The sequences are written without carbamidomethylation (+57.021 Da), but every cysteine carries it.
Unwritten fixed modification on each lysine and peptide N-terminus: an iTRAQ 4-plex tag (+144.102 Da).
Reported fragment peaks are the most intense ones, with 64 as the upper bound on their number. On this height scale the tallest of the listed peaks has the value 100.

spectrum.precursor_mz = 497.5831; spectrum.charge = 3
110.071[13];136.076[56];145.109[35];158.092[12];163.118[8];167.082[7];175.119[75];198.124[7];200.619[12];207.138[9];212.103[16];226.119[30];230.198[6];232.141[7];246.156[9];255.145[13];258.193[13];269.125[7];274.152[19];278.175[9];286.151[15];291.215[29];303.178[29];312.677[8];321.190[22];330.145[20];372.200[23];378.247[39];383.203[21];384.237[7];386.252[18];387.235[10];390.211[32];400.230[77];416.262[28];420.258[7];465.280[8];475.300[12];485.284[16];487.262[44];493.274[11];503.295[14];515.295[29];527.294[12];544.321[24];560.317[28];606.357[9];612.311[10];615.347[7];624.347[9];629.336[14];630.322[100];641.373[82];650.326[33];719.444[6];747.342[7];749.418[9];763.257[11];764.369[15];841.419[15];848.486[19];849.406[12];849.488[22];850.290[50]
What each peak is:
175.119  y1
303.178  y2
400.230  y3
200.619  y3 2+
487.262  y4
650.326  y5
764.369  y6
258.193  b1
386.252  b2
515.295  b3
630.322  b4
841.419  b6
158.092  y1-NH3
286.151  y2-NH3
383.203  y3-NH3
747.342  y6-NH3
612.311  b4-H2O
230.198  a1
198.124  int. PQ-CO
212.103  int. PN
226.119  int. PQ
136.076  imm Y
145.109  intact tag
Top candidate: LQEDPNYSPQR
How sure: almost certain
Other contenders: none close
Modifications: only the fixed ones; Theoretical neutral mass: 1489.7283 Da; Mass error: -0.6 ppm; Intensity explained: 49%; Bonds covered: 10 of 10; Measured neutral mass: 1489.727 Da; Order not fixed by the main ion series: none

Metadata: The analysed material came from Mus musculus. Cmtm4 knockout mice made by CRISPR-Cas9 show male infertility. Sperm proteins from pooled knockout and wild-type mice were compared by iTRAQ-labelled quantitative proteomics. Sample details: material: sperm; itraq mix: Cmtm4 knockout and wild type. Protease for the digest: trypsin. Data were collected on Q Exactive.